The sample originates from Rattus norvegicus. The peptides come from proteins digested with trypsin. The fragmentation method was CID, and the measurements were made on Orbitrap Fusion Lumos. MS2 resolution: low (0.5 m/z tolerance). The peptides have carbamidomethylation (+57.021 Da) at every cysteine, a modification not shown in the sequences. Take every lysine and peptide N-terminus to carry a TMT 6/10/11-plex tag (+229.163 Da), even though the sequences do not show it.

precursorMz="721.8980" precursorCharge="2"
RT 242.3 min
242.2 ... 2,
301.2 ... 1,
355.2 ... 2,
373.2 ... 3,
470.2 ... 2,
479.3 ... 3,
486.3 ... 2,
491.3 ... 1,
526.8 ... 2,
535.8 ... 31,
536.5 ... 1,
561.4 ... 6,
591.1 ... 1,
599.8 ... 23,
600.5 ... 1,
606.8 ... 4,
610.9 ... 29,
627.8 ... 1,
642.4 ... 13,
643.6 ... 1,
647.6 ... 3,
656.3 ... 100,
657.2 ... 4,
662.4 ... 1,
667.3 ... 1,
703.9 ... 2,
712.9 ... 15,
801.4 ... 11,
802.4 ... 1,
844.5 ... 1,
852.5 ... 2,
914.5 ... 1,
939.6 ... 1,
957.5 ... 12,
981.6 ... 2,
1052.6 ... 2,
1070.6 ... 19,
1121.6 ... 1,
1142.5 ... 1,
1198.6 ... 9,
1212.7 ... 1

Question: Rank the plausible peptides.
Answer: APDEDSLIQLL
ID confidence: 99%

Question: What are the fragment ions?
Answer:
b8	1070.6
precursor-H2O++	712.9
b4	642.4
b7	957.5
y7	801.4
b9	1198.6
y3	373.2
y3-H2O	355.2
y4	486.3
y7 iso1	802.4